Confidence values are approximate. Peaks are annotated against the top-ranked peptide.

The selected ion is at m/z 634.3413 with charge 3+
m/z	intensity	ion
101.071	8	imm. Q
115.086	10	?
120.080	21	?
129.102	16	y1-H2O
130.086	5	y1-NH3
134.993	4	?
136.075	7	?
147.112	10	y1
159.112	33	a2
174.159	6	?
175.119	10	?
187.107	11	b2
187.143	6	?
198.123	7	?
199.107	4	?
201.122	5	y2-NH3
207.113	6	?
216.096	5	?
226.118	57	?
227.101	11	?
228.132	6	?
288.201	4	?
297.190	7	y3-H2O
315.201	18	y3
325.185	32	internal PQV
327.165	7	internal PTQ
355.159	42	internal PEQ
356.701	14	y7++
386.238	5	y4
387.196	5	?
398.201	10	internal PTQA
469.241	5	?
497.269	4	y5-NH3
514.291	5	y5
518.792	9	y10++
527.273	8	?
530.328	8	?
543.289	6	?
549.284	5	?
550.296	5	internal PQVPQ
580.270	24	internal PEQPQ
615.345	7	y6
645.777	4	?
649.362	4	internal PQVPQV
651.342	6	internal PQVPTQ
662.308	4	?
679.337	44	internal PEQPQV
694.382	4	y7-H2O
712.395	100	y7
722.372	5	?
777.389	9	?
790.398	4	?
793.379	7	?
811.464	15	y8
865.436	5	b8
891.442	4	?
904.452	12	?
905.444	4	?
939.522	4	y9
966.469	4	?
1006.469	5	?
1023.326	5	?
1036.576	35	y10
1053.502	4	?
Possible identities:
1. SVPEQPQVPQVPTQAPAK, 0.99
PTMs: none | Formula: C84H137N23O27 | Precursor mass error: -1.8 ppm | Explained intensity: 64% | Backbone bonds with an ion: 10 of 17 | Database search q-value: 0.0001 | Protein match: Protein TonB (VC_1544, Q9KRU0) | Residues: 59-76 | Protein's organism: Vibrio cholerae | Precursor neutral mass: 1900.002 Da | Order not fixed by the main ion series: S1-V2, P3-V8, P16-A17

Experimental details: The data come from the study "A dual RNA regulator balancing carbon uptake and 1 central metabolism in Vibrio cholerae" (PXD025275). The sample was taken from Vibrio cholerae O1 biovar El Tor str. N16961. Anti-FLAG co-immunoprecipitation from mid-log LB cultures; SP3 cleanup, reduction, alkylation, trypsin digestion; nanoLC on Acclaim PepMap C18 (50 cm) coupled to Q Exactive Plus; Proteome Discoverer SequestHT search. The proteins underwent trypsin digestion. The spectra come from Q Exactive Plus, and fragmentation was by HCD.